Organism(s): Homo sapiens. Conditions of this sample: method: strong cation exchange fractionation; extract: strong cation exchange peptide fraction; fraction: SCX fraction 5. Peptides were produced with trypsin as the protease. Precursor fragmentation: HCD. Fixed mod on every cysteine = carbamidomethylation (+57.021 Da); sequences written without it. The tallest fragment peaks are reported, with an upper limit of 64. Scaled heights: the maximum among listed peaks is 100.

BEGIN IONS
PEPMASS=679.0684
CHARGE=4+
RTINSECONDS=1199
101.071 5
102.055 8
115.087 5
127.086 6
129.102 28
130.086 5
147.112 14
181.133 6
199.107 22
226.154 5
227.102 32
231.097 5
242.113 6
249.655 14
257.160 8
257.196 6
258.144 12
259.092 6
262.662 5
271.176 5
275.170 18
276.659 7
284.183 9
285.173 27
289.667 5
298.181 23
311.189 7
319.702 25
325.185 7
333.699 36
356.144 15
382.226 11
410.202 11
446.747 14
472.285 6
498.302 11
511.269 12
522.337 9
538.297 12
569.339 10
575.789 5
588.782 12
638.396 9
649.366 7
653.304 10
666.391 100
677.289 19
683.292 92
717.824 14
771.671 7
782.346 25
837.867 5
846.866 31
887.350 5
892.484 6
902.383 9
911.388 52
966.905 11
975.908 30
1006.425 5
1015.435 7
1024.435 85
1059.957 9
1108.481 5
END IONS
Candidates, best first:
1. KKSGPPAPEEEEEEERQSGNTEQK | near certain
PTMs: none; Calculated monoisotopic mass: 2712.2475 Da; Matched intensity: 82%; From protein: Sister chromatid cohesion protein PDS5 homolog B (PDS5B, Q9NTI5); Measured neutral mass: 2712.244 Da; Residues the ladder does not order: S3-G4, E15-E22
Fragment assignments:
m/z 101.071: Imm-Q
m/z 102.055: Imm-E
m/z 129.102: b2++
m/z 130.086: y1-NH3+
m/z 147.112: y1+
m/z 199.107: int. PE-CO
m/z 227.102: int. PE
m/z 231.097: int. TE
m/z 242.113: int. SGP
m/z 249.655: b5++
m/z 257.160: y2-H2O+
m/z 257.196: b2+
m/z 258.144: y2-NH3+
m/z 259.092: int. EE
m/z 275.170: y2+
m/z 289.667: b6-NH3++
m/z 298.181: b6++
m/z 325.185: b7-NH3++
m/z 333.699: b7++
m/z 356.144: int. PEE
m/z 382.226: b8++
m/z 446.747: b9++
m/z 498.302: b5+
m/z 511.269: b10++
m/z 575.789: b11++
m/z 588.782: y10++
m/z 638.396: a7+
m/z 649.366: b7-NH3+
m/z 653.304: y11++
m/z 666.391: b7+
m/z 683.292: y17+++
m/z 717.824: y12++
m/z 771.671: y20+++
m/z 782.346: y13++
m/z 837.867: y14-H2O++
m/z 846.866: y14++
m/z 892.484: b9+
m/z 902.383: y15-H2O++
m/z 911.388: y15++
m/z 966.905: y16-H2O++
m/z 975.908: y16++
m/z 1015.435: y17-H2O++
m/z 1024.435: y17++
m/z 1059.957: y18++
m/z 1108.481: y19++